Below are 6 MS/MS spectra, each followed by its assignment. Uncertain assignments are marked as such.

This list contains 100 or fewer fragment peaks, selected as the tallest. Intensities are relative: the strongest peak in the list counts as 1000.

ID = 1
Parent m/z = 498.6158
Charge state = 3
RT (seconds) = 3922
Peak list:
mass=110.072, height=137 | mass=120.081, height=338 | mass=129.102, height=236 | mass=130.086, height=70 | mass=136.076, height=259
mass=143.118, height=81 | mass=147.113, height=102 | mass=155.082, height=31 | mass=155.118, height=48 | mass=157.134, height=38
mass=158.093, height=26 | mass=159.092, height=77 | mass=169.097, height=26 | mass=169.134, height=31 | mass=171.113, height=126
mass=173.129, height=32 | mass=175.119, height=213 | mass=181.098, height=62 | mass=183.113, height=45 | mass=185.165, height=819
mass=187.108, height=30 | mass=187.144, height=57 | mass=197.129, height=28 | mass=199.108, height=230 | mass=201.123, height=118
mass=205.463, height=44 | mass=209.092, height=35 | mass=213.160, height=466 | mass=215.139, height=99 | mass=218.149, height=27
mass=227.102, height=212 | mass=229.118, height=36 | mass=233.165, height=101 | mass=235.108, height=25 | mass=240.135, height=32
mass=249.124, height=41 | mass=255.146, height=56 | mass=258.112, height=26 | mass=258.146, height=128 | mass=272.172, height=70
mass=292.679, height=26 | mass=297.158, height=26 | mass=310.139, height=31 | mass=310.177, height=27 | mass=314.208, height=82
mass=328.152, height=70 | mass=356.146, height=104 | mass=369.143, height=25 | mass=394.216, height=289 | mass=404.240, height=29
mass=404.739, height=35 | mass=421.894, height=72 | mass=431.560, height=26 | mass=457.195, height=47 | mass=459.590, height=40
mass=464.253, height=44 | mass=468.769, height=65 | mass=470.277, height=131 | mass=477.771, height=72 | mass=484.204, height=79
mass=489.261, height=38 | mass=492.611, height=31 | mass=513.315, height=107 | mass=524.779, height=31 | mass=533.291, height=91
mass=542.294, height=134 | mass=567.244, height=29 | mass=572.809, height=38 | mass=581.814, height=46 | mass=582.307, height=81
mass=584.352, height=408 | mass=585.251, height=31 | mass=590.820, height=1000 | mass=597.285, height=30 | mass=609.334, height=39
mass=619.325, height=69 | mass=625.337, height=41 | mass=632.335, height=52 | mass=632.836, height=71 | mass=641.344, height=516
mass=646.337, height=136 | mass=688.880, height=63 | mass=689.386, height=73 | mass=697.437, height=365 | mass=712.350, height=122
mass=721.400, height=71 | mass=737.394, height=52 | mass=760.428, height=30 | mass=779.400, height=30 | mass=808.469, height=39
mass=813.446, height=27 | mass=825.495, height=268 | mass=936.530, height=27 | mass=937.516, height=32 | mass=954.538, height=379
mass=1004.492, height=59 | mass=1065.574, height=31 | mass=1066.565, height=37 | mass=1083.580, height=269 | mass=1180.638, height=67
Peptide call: VLTPEEQLAD[Dehydrated]KLR [fairly high]
Order not shown by the fragments: V1-L2, D10-L12
Peak identities:
m/z 158.093: y1-NH3
m/z 171.113: int TP-CO
m/z 175.119: y1
m/z 181.098: int TP-H2O
m/z 185.165: a2
m/z 187.144: int LT-CO
m/z 197.129: int LT-H2O
m/z 199.108: int TP
m/z 209.092: int PE-H2O
m/z 213.160: b2
m/z 215.139: int LT
m/z 227.102: int PE
m/z 292.679: y5^2
m/z 297.158: int AD[Dehydrated]K
m/z 310.139: int TPE-H2O
m/z 314.208: b3
m/z 328.152: int TPE
m/z 356.146: int PEE
m/z 394.216: y10^3
m/z 404.739: y7-NH3^2
m/z 457.195: int TPEE
m/z 468.769: y8-H2O^2
m/z 477.771: y8^2
m/z 484.204: int PEEQ
m/z 492.611: prec-H2O^3
m/z 513.315: y4
m/z 533.291: y9-H2O^2
m/z 542.294: y9^2
m/z 581.814: y10-H2O^2
m/z 582.307: y10-NH3^2
m/z 584.352: y5
m/z 590.820: y10^2
m/z 597.285: int PEEQL
m/z 632.335: y11-H2O^2
m/z 632.836: y11-NH3^2
m/z 641.344: y11^2
m/z 688.880: y12-H2O^2
m/z 689.386: y12-H2O^2+i
m/z 697.437: y6
m/z 779.400: b7-H2O
m/z 808.469: y7-NH3
m/z 825.495: y7
m/z 936.530: y8-H2O
m/z 937.516: y8-NH3
m/z 954.538: y8
m/z 1065.574: y9-H2O
m/z 1083.580: y9
m/z 1180.638: y10

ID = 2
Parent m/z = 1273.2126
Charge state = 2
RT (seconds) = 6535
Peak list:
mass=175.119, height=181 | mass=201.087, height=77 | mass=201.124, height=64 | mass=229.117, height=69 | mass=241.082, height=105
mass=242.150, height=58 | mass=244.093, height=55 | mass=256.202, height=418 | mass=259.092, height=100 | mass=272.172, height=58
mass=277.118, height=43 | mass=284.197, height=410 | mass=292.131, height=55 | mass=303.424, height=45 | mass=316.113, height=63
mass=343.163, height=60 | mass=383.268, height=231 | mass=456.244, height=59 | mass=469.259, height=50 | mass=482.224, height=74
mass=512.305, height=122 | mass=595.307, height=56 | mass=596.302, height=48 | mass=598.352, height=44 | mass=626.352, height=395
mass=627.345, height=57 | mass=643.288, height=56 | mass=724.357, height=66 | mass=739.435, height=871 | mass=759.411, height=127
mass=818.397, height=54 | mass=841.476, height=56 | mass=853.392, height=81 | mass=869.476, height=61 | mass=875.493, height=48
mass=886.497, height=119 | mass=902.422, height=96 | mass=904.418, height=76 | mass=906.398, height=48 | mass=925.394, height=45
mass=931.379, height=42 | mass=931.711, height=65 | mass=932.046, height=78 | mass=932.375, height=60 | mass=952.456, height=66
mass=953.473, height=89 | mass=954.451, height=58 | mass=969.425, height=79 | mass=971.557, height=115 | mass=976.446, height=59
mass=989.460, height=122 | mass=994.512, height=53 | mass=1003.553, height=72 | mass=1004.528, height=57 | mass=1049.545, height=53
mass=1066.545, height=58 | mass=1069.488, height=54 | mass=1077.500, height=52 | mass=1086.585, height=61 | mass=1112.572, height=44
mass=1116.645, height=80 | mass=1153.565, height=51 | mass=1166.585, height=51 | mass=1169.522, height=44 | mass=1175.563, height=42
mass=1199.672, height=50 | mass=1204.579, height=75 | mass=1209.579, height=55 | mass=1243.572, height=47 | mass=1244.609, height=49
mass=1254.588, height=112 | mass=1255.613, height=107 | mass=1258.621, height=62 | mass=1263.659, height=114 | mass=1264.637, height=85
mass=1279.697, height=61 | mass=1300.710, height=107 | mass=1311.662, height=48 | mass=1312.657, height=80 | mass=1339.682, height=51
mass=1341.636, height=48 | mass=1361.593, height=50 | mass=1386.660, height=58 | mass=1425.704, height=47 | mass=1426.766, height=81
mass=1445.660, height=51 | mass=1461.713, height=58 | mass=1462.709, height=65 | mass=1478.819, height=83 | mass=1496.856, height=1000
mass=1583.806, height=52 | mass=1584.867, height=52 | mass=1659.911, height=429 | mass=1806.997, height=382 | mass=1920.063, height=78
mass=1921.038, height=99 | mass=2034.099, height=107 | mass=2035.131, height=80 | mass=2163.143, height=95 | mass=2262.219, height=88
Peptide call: [Carbamidomethyl]-IIVENLFYPVTLDVLHQIFSK [medium]
Peak identities:
m/z 201.124: int VT
m/z 229.117: int VE
m/z 242.150: int QI
m/z 244.093: int EN
m/z 256.202: a2
m/z 284.197: b2
m/z 343.163: int VEN
m/z 383.268: b3
m/z 456.244: int IVEN
m/z 512.305: b4
m/z 598.352: a5
m/z 626.352: b5
m/z 739.435: b6
m/z 759.411: y6
m/z 869.476: b7-NH3
m/z 886.497: b7
m/z 971.557: y8
m/z 1086.585: y9
m/z 1199.672: y10
m/z 1300.710: y11
m/z 1478.819: y13-H2O
m/z 1496.856: y13
m/z 1659.911: y14
m/z 1806.997: y15
m/z 1920.063: y16
m/z 2034.099: y17
m/z 2163.143: y18
m/z 2262.219: y19

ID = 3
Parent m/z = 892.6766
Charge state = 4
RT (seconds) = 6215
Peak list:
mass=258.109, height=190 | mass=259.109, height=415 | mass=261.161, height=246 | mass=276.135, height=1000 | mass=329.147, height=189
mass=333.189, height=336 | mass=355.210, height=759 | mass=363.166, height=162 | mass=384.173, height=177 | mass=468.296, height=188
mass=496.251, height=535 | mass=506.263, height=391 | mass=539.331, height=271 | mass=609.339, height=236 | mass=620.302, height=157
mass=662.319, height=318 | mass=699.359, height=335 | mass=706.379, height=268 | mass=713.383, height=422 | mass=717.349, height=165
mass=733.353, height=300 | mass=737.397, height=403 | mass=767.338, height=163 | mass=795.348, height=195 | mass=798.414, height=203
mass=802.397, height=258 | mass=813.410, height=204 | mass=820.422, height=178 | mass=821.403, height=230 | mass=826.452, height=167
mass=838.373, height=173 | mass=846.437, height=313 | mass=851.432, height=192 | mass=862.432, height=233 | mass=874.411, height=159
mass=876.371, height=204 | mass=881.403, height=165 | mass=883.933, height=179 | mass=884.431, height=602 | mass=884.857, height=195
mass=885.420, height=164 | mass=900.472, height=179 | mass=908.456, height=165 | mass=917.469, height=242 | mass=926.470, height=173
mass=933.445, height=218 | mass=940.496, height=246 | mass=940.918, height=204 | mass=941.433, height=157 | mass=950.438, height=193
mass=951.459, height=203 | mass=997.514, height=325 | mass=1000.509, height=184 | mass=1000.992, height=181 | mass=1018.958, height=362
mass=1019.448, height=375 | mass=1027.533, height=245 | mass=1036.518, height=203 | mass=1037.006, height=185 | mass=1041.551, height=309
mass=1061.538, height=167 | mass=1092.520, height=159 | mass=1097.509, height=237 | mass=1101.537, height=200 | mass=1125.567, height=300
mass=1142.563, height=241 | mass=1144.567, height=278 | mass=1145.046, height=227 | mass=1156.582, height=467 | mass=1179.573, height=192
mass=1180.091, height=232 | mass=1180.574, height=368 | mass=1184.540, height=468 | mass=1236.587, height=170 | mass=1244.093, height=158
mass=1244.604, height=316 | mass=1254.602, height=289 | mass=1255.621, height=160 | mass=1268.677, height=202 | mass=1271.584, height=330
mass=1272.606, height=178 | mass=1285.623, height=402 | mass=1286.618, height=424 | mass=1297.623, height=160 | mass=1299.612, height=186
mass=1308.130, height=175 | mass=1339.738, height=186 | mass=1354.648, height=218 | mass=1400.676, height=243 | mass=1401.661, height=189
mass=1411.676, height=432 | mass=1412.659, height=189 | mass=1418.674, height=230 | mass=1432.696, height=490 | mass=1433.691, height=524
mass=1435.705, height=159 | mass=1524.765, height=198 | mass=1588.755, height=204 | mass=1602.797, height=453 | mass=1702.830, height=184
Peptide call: FQSSAVM[Oxidation]ALQEASEAYLVGLFEDTNLC[Carbamidomethyl]AIHAK plus a potassium ion in place of a proton (+37.956 Da), site not determined [fairly high]
Peak identities:
m/z 259.109: b2-NH3
m/z 276.135: b2
m/z 329.147: int QEA
m/z 355.210: y3
m/z 363.166: b3
m/z 468.296: y4
m/z 539.331: y5
m/z 620.302: b6
m/z 699.359: y6
m/z 767.338: b7
m/z 838.373: b8
m/z 926.470: y8
m/z 933.445: b9-H2O
m/z 951.459: b9
m/z 1027.533: y9
m/z 1092.520: y19-H2O^2
m/z 1101.537: y19^2
m/z 1142.563: y10
m/z 1144.567: b11-CH4SO
m/z 1145.046: y20^2
m/z 1271.584: y11
m/z 1400.676: y12-H2O
m/z 1401.661: y12-NH3
m/z 1418.674: y12
m/z 1588.755: y14

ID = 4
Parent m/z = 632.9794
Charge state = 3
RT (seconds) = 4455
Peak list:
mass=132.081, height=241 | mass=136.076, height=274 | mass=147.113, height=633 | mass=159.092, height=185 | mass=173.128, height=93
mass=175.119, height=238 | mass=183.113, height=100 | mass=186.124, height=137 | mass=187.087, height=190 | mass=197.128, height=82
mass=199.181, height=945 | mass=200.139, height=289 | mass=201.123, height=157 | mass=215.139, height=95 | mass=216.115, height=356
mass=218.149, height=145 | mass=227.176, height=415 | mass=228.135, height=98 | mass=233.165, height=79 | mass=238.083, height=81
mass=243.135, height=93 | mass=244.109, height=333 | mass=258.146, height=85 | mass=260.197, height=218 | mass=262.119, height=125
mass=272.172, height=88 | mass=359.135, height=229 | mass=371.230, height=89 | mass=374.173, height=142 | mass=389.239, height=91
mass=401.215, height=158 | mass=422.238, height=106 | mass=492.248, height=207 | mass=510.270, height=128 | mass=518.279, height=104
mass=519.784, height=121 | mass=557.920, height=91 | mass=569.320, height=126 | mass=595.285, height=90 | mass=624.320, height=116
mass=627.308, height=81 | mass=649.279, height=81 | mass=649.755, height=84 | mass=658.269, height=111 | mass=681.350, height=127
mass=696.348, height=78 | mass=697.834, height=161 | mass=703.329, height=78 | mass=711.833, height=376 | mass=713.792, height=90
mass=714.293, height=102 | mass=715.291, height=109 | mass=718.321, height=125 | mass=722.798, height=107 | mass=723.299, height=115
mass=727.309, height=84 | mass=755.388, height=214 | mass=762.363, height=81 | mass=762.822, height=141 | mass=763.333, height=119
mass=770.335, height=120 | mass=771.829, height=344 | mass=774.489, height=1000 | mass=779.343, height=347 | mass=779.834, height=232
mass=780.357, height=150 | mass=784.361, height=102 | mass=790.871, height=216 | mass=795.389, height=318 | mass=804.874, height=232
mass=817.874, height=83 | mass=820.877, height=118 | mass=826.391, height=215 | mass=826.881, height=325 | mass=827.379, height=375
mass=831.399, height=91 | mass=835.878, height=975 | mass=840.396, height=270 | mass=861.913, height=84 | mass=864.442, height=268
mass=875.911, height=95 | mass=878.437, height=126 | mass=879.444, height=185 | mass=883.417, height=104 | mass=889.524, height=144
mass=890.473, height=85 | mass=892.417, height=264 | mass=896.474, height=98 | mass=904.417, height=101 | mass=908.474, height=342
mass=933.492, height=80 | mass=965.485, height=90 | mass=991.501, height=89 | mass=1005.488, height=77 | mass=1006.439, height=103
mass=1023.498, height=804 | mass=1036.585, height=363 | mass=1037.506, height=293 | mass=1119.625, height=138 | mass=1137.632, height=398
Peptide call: LIILEHYSQASEWAAK + a calcium ion in place of two protons (+37.947 Da) (site open) [fairly high]
Peak identities:
m/z 136.076: immonium Y
m/z 147.113: y1
m/z 159.092: immonium W
m/z 199.181: a2
m/z 200.139: y2-H2O
m/z 201.123: y2-NH3
m/z 218.149: y2
m/z 227.176: b2
m/z 595.285: y15^3
m/z 627.308: prec-NH3^3
m/z 649.279: y11-H2O^2
m/z 649.755: y11-NH3^2
m/z 658.269: y11^2
m/z 703.329: b12-NH3^2
m/z 711.833: b12^2
m/z 713.792: y12-H2O^2
m/z 714.293: y12-NH3^2
m/z 722.798: y12^2
m/z 723.299: y12^2+i
m/z 770.335: y13-H2O^2
m/z 779.343: y13^2
m/z 804.874: b13^2
m/z 826.881: y14-H2O^2
m/z 827.379: y14-NH3^2
m/z 831.399: b14-H2O^2
m/z 835.878: y14^2
m/z 840.396: b14^2
m/z 875.911: b15^2
m/z 883.417: y15-H2O^2
m/z 892.417: y15^2

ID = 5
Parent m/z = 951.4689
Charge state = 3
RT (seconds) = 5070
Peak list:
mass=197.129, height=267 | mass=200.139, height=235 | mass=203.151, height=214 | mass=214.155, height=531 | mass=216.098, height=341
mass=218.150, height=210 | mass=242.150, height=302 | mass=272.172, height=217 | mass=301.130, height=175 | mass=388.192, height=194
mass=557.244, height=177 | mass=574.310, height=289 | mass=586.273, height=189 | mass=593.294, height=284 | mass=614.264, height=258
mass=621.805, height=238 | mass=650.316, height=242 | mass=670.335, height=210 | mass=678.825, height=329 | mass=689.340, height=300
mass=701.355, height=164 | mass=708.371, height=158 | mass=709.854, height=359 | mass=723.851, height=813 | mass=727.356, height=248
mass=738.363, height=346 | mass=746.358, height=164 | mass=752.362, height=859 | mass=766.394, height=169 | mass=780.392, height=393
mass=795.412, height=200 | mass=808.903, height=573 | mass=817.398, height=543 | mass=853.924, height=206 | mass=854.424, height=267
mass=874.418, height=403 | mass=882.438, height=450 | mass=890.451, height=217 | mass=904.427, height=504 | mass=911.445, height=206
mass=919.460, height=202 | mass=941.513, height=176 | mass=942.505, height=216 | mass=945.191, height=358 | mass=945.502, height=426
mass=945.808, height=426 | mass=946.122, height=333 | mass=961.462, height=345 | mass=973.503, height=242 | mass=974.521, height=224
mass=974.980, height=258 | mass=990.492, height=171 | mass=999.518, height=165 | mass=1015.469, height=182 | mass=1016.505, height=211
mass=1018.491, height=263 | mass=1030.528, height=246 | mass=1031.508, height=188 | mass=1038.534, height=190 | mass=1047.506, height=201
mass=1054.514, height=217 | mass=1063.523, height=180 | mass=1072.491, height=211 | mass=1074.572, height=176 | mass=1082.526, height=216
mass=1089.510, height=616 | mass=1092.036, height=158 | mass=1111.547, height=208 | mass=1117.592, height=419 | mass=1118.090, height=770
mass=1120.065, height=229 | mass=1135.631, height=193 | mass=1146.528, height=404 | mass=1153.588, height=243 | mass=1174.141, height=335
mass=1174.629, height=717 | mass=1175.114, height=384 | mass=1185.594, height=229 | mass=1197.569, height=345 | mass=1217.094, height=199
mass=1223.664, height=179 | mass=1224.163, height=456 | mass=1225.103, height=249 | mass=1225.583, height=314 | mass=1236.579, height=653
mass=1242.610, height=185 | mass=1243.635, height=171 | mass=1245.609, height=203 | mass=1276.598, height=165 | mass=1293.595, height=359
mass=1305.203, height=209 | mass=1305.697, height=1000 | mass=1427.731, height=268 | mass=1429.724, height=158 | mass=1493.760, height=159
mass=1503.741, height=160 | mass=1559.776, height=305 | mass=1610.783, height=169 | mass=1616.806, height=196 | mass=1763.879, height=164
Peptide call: unknown

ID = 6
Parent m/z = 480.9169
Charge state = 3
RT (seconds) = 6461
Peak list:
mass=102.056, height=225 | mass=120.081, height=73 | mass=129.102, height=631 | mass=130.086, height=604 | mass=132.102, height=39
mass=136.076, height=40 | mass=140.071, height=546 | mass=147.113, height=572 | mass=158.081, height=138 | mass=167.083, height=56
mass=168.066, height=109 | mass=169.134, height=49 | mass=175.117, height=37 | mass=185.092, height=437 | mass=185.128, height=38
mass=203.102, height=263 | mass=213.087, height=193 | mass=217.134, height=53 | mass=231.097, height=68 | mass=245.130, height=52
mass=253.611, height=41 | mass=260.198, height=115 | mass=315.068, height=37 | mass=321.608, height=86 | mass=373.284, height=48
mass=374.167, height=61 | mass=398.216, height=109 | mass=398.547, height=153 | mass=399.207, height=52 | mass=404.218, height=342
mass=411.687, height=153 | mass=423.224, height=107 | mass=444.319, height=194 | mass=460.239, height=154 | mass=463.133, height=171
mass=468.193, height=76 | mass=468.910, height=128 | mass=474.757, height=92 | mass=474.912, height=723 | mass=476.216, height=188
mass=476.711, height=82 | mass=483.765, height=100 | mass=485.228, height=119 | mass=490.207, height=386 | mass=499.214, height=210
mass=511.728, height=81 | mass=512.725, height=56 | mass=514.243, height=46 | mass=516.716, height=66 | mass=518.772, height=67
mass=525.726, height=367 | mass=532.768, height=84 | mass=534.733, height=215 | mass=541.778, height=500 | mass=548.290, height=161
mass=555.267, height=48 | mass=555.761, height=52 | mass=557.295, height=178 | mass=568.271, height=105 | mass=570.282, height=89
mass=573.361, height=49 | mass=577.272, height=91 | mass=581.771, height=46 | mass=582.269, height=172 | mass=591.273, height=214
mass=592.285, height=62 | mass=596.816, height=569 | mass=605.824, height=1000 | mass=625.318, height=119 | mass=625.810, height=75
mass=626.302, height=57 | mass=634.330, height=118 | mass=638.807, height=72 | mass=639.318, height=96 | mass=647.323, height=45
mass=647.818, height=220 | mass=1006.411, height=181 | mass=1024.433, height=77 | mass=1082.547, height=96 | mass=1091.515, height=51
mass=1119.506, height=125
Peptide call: ETPFELIEALLK plus a calcium ion in place of two protons (+37.947 Da), site not determined [fairly high]
Peak identities:
m/z 102.056: a1
m/z 120.081: immonium F
m/z 129.102: y1-H2O
m/z 130.086: y1-NH3
m/z 147.113: y1
m/z 203.102: a2
m/z 213.087: b2-H2O
m/z 231.097: b2
m/z 260.198: y2
m/z 373.284: y3
m/z 404.218: y10^3
m/z 444.319: y4
m/z 474.757: y8-H2O^2
m/z 474.912: prec-H2O^3
m/z 483.765: y8^2
m/z 548.290: y9-H2O^2
m/z 557.295: y9^2
m/z 573.361: y5
m/z 596.816: y10-H2O^2
m/z 605.824: y10^2

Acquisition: Derived from Homo sapiens. The sample: material: anti-Flag immunoprecipitate from whole-cell lysate; extract: Flag affinity pull-down, SDS-PAGE gel bands. Proteolysis: trypsin. The instrument was Q Exactive HF, and the fragmentation method was HCD.